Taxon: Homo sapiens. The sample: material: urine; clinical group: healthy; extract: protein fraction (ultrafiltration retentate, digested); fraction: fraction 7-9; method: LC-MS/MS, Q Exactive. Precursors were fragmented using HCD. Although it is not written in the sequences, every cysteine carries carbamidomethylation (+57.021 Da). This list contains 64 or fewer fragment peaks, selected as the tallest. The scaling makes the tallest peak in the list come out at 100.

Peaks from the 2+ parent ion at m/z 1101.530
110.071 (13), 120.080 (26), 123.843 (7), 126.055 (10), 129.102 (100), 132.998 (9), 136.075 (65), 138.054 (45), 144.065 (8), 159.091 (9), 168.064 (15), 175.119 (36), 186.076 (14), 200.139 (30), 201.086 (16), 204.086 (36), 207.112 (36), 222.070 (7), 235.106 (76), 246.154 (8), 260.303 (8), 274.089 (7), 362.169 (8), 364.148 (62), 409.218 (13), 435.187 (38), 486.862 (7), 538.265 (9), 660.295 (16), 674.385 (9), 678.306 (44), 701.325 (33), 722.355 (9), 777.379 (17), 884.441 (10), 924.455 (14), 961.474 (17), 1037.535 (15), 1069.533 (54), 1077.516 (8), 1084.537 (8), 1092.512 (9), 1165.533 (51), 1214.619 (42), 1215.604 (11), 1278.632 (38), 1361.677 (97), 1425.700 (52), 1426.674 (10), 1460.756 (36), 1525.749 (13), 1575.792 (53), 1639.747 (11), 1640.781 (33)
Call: YAEAKDVFLGM[Oxidation]FLYEYAR, 99%
Theoretical neutral mass: 2201.0503 Da
Explained intensity: 65%
Bonds covered: 13 of 17
Protein: Albumin (ALB, P02768)
Protein positions: 343-360
Order not shown by the fragments: Y1-A2, K5-D6, G10-M11, F12-L13
Peak identities: 120.08 -> Imm-F, 136.08 -> Imm-Y, 175.12 -> y1, 200.14 -> int AK, 201.09 -> int AE, 207.11 -> a2, 235.11 -> b2, 246.15 -> y2, 362.17 -> int DVF, 364.15 -> b3, 409.22 -> y3, 435.19 -> b4, 538.27 -> y4, 660.30 -> b6-H2O, 678.31 -> b6, 701.33 -> y5, 777.38 -> b7, 884.44 -> y14++, 924.46 -> b8, 961.47 -> y7, 1037.54 -> b9, 1069.53 -> parent-CH4SO++, 1077.52 -> b10-NH3, 1092.51 -> parent-H2O++, 1165.53 -> y9, 1214.62 -> y10-CH4SO, 1278.63 -> y10, 1425.70 -> y11, 1460.76 -> y12-CH4SO, 1575.79 -> y13-CH4SO